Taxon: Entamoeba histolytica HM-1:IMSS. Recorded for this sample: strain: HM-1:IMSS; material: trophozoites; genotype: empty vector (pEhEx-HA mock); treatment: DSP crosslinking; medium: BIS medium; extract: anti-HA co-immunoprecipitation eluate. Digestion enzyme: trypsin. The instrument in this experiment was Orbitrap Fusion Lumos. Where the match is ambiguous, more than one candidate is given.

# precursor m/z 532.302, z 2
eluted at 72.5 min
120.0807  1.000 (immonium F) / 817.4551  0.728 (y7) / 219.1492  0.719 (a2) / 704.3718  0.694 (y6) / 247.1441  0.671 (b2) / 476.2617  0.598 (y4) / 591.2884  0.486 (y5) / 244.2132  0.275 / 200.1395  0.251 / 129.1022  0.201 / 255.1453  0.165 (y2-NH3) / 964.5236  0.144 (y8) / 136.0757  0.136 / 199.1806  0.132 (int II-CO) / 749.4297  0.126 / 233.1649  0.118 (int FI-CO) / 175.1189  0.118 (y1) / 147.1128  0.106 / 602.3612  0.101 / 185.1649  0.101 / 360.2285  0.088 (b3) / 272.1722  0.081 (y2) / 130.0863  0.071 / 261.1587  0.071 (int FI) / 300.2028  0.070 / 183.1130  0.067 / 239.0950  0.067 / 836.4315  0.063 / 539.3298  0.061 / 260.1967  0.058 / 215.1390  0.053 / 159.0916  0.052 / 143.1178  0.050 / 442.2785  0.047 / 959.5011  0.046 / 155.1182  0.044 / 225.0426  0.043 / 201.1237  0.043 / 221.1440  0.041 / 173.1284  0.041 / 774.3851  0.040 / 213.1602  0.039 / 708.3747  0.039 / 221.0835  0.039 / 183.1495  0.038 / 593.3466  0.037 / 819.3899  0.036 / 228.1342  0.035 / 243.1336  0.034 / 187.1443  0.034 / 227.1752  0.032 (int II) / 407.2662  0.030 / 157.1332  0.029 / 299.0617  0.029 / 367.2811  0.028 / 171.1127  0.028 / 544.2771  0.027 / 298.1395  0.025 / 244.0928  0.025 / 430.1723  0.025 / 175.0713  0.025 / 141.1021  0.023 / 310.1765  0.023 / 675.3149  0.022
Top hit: VFIIDGFPR
Match probability: 0.65
Lower-ranked matches: VFLIDGFPR [0.30]